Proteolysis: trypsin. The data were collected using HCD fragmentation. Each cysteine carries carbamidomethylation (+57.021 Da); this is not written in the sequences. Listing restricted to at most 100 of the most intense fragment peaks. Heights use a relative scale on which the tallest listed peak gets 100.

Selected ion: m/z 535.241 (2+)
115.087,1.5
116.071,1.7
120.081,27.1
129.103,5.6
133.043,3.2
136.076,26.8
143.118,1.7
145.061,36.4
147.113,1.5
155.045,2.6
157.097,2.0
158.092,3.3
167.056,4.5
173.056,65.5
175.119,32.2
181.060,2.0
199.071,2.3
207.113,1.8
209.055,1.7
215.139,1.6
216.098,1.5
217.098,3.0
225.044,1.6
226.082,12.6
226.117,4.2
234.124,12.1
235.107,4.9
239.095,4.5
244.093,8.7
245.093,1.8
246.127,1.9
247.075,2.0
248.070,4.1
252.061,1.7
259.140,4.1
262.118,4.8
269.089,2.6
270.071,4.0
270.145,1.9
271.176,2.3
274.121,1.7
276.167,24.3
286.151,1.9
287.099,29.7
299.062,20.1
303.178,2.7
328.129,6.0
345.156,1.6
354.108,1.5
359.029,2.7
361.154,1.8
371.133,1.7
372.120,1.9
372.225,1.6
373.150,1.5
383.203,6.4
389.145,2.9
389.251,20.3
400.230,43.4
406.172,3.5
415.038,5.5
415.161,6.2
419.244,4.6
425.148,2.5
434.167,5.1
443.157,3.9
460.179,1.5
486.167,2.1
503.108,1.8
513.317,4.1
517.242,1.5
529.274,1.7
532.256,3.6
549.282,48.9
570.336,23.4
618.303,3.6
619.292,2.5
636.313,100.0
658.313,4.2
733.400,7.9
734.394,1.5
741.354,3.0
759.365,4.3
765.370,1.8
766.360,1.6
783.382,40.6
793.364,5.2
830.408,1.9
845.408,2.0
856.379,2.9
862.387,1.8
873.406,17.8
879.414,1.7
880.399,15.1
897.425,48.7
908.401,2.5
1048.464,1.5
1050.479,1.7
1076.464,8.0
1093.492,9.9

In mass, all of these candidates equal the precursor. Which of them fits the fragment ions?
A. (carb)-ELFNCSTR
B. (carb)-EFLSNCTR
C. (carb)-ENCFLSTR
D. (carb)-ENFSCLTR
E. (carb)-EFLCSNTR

(D)
Count the b and y ions that match: 5 for A, 4 for B, 6 for C, 10 for D and 4 for E.

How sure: very strong
Ions assigned:
  175.119 y1
  276.167 y2
  389.251 y3
  549.282 y4
  636.313 y5
  783.382 y6
  897.425 y7
  173.056 b1
  287.099 b2
  434.167 b3
  158.092 y1-NH3
  259.140 y2-NH3
  372.225 y3-NH3
  532.256 y4-NH3
  618.303 y5-H2O
  619.292 y5-NH3
  765.370 y6-H2O
  766.360 y6-NH3
  879.414 y7-H2O
  880.399 y7-NH3
  269.089 b2-H2O
  270.071 b2-NH3
  145.061 a1
  406.172 a3
  207.113 internal-FS-CO
  215.139 internal-LT
  217.098 internal-FS-H2O
  234.124 internal-NF-CO
  235.107 internal-FS
  246.127 internal-CL-CO
  248.070 internal-SC
  262.118 internal-NF
  274.121 internal-CL
  361.154 internal-SCL
  120.081 imm(F)
  133.043 imm(C(cam))